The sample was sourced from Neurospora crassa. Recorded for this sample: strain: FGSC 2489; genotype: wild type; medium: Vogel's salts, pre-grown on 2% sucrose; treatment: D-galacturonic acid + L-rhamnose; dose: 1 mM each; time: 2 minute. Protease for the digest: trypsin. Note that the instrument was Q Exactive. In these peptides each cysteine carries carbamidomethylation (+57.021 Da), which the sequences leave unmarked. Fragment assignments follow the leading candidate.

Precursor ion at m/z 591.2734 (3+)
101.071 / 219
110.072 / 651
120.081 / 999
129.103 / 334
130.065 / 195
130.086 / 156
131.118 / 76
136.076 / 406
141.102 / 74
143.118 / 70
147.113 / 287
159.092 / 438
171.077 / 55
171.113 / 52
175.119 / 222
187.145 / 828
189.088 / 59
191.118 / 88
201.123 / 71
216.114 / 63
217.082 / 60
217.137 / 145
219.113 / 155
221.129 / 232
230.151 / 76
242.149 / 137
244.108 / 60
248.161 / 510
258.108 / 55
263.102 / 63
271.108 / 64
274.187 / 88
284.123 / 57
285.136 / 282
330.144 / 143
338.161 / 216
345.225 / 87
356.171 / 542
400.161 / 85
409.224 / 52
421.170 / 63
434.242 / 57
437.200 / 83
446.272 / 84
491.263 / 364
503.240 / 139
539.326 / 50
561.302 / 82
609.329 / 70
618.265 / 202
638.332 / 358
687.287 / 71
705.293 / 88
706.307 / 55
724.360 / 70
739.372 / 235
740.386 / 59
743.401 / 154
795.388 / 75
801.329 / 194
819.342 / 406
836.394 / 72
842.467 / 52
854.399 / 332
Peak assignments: 147.113 = y1 +K, 248.161 = y2 +T, 434.242 = y3 +W, 491.263 = y4 +G, 638.332 = y5 +F, 739.372 = y6 +T, 854.399 = y7 +D, 219.113 = b2 +AF, 356.171 = b3 +H, 503.240 = b4 +F, 618.265 = b5 +D, 705.293 = b6 +S, 819.342 = b7 +N, 129.103 = y1-H2O, 130.086 = y1-NH3, 230.151 = y2-H2O, 836.394 = y7-H2O, 338.161 = b3-H2O, 687.287 = b6-H2O, 801.329 = b7-H2O, 191.118 = a2, 189.088 = internal-DT-CO, 216.114 = internal-GW-CO, 217.082 = internal-DT, 244.108 = internal-GW, 263.102 = internal-FD, 285.136 = internal-FH, 400.161 = internal-HFD, 421.170 = internal-DTFG, 110.072 = H immonium, 120.081 = F immonium, 159.092 = W immonium
Peptide candidates:
  AFHFDSNVDTFGWTK	almost certain, 99%
Mods: none
Cleavages seen: 13 of 14
Source protein: Sulfite reductase [NADPH] subunit beta (cys-4, Q7S8U6)